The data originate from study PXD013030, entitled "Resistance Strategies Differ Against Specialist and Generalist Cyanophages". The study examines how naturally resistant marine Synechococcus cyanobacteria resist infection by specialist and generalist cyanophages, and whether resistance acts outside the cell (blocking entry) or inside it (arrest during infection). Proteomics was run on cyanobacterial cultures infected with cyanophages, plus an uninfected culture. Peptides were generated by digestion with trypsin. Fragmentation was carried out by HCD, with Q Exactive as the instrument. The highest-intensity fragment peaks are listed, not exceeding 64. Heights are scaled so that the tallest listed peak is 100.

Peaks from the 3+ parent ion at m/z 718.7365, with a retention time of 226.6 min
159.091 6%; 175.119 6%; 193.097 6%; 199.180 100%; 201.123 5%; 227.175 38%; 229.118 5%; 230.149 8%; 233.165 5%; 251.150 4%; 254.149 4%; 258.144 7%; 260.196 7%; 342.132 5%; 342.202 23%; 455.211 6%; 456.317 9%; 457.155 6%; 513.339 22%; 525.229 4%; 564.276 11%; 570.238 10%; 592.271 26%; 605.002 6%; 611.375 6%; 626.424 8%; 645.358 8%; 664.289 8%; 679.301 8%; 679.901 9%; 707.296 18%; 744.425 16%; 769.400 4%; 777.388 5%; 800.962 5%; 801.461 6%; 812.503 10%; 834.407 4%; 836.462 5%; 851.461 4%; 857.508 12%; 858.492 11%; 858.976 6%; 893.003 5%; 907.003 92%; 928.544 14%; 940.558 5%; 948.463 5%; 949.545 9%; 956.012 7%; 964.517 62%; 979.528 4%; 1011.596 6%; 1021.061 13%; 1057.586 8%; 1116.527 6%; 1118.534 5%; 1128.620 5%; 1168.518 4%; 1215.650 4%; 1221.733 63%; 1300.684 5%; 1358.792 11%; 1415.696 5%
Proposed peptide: LLDPDELHPLAQWLGPVLK
Confidence: firm
Molecular formula: C102H160N24O27
Calculated monoisotopic mass: 2153.1885 Da
Error: -0.4 ppm
Intensity explained: 69%
Cleavages seen: 13 of 18
Measured neutral mass: 2153.188 Da
Residues the ladder does not order: P4-D5, E6-L7, P9-L10, P16-V17, L18-K19
Fragment annotation:
mz,ion
159.091,imm(W)
199.180,a2+
201.123,int(LD-CO)
227.175,b2+
229.118,int(LD)
251.150,int(LH)
254.149,int(GPV)
260.196,y2+
342.202,b3+
455.211,int(PDEL)
456.317,y4+
457.155,int(DPDE)
513.339,y5+
592.271,int(PDELH)
605.002,y16+++
611.375,y11++
626.424,y6+
679.901,y12++
800.962,y14++
801.461,y14++ M+1
812.503,y7+
907.003,y16++
940.558,y8+
964.517,y17++
1011.596,y9+
1021.061,y18++
1221.733,y11+
1358.792,y12+